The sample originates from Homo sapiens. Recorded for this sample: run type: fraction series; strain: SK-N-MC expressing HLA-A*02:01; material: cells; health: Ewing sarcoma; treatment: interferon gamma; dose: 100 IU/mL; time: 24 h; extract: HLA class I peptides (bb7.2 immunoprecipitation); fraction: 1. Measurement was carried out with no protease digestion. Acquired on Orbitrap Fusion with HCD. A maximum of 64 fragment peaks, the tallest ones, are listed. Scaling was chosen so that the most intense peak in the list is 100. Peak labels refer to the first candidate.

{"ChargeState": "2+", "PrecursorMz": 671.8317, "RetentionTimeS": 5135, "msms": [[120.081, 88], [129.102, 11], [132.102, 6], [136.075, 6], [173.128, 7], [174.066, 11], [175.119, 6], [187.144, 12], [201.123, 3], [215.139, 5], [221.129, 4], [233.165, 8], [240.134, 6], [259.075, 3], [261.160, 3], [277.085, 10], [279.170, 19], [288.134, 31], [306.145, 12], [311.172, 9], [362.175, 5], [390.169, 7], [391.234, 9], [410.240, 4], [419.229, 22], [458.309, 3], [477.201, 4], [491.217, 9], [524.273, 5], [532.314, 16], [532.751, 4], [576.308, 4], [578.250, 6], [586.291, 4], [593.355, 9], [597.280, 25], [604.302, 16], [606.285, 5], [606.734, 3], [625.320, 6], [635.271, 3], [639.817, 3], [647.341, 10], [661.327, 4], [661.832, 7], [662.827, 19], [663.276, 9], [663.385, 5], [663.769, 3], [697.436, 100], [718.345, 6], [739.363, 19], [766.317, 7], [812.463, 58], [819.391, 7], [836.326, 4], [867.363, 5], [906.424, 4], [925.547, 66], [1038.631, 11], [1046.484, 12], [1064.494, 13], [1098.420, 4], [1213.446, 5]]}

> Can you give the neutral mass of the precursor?
The calculation (m/z − 1.00728) × 2 returns 1341.649 Da.

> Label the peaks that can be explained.
132.102: y1
279.170: y2
524.273: y5
625.320: y6
739.363: y7
215.139: b2
362.175: b3
491.217: b4
604.302: b5
718.345: b6
819.391: b7
906.424: b8
1064.494: b10
261.160: y2-H2O
419.229: y4-H2O
586.291: b5-H2O
1046.484: b10-H2O
187.144: a2
576.308: a5
662.827: p-H2O++
288.134: internal GTF-H2O
306.145: internal GTF
390.169: internal LM[Oxidation]E
120.081: immonium F

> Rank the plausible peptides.
TLM[Oxidation]EINTSGTFL
Probability: 0.99
Competing matches: none

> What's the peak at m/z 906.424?
m/z 906.424 is assigned as b8, that is, the first 8 residues (TLMEINTS), charge 1+.

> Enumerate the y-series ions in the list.
y1, y2, y5, y6 and y7.